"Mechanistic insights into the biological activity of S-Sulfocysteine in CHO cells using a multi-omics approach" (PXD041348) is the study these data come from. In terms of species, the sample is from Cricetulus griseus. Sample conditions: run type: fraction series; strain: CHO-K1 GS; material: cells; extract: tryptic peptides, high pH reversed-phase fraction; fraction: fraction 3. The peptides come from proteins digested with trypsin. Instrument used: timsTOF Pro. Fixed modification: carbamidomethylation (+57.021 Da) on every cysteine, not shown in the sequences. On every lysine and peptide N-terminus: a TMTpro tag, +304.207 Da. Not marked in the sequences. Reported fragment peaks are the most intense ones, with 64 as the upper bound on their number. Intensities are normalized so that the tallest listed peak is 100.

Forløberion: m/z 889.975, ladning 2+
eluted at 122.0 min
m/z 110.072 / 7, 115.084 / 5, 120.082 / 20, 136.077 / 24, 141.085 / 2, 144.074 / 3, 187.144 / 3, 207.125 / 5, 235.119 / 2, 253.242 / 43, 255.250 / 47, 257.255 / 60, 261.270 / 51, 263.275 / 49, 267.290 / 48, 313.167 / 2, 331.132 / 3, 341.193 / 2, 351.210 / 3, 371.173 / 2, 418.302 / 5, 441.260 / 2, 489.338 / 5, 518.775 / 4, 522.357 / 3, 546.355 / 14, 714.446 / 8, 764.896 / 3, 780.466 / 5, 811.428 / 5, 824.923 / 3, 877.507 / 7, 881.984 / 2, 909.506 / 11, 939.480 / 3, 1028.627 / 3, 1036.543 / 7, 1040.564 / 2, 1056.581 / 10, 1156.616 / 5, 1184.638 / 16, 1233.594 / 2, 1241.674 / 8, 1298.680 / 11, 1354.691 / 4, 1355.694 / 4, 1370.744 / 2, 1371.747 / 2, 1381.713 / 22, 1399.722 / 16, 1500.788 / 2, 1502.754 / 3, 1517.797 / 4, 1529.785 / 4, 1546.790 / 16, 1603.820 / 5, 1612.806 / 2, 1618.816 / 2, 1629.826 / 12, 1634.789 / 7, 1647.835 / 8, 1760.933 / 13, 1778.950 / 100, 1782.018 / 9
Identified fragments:
y(11): 1233.594
b(1) +L: 418.302
b(2) +Q: 546.355
b(4) +PH: 780.466
b(5) +E: 909.506
b(6) +F: 1056.581
b(7) +Q: 1184.638
b(8) +G: 1241.674
b(9) +G: 1298.680
b(10) +T: 1399.722
b(11) +F: 1546.790
b(12) +T: 1647.835
b(10)-H2O: 1381.713
b(11)-NH3: 1529.785
b(11)-H2O(2+): 764.896
b(12)-H2O: 1629.826
imm H: 110.072
imm F: 120.082
Ranked matches:
1. LQPHEFQGGTFTI (confidence 0.99)
Modified residues: only the fixed ones; Calculated mass: 1777.9324 Da; Bonds covered: 11 of 12; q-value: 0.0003; Protein: Acetyltransferase component of pyruvate dehydrogenase complex (Dlat, G3H2H5); Protein's organism: Cricetulus griseus; Neutral mass: 1777.935 Da; Peptide ends: one end was not made by the enzyme